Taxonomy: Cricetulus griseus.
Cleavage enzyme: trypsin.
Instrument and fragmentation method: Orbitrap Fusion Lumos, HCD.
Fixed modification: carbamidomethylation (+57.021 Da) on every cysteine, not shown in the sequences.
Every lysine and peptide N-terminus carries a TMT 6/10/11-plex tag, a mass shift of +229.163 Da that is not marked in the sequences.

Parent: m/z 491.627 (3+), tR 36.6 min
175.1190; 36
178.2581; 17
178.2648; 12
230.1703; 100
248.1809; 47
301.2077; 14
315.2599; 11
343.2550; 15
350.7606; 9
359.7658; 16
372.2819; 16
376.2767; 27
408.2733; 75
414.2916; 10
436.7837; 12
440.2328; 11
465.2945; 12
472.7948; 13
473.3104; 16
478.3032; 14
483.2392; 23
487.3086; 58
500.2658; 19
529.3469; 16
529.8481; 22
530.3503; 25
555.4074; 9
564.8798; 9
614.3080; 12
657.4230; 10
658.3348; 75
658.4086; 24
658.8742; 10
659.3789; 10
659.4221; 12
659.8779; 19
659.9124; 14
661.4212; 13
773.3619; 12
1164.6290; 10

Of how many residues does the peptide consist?
It contains 9 residues.

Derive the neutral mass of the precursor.
Neutral mass = 3 × (m/z − 1.00728) = 1471.859 Da.

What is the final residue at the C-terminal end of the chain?
That is arginine (R).

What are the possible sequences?
- IKN[Deamidated]GTPPMR (99%)

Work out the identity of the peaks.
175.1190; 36 y1
178.2581; 17 unknown
178.2648; 12 unknown
230.1703; 100 cleaved tag
248.1809; 47 unknown
301.2077; 14 unknown
315.2599; 11 a1
343.2550; 15 b1
350.7606; 9 b2++
359.7658; 16 unknown
372.2819; 16 unknown
376.2767; 27 unknown
408.2733; 75 b3++
414.2916; 10 unknown
436.7837; 12 b4++
440.2328; 11 unknown
465.2945; 12 unknown
472.7948; 13 unknown
473.3104; 16 unknown
478.3032; 14 b5-H2O++
483.2392; 23 y4-NH3
487.3086; 58 b5++
500.2658; 19 y4
529.3469; 16 unknown
529.8481; 22 unknown
530.3503; 25 unknown
555.4074; 9 unknown
564.8798; 9 unknown
614.3080; 12 unknown
657.4230; 10 unknown
658.3348; 75 y6
658.4086; 24 unknown
658.8742; 10 unknown
659.3789; 10 unknown
659.4221; 12 unknown
659.8779; 19 unknown
659.9124; 14 unknown
661.4212; 13 unknown
773.3619; 12 y7
1164.6290; 10 unknown

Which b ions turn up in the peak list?
b1, b2, b3, b4 and b5.

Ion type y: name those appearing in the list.
y1, y4, y6 and y7.